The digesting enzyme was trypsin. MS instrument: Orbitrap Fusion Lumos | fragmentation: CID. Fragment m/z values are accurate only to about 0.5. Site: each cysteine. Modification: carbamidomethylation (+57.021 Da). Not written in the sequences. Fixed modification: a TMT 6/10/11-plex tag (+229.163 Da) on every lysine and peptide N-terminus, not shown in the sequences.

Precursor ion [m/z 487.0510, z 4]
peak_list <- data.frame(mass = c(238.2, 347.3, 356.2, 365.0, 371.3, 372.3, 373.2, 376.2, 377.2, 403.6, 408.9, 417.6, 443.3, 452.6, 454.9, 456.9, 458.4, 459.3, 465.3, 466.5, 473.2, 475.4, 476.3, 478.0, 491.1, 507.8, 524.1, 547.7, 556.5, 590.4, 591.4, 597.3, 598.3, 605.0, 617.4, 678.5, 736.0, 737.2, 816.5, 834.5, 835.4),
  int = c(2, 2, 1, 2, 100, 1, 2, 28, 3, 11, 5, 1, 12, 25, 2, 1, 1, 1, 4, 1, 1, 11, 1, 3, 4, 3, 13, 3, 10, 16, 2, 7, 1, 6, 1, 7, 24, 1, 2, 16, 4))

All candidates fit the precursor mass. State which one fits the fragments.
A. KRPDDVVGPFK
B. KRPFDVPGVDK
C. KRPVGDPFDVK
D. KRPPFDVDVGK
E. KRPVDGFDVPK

KRPVGDPFDVK (C).

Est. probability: 99%
Identified fragments:
  371.3 b6+++
  376.2 y1
  377.2 y1 isotope
  403.6 b7+++
  408.9 y5-H2O++
  452.6 b8+++
  475.4 y2
  476.3 y2 isotope
  524.1 b10+++
  556.5 b6++
  590.4 y3
  591.4 y3 isotope
  605.0 b7++
  678.5 b8++
  736.0 b9++
  816.5 y5-H2O
  834.5 y5
  835.4 y5 isotope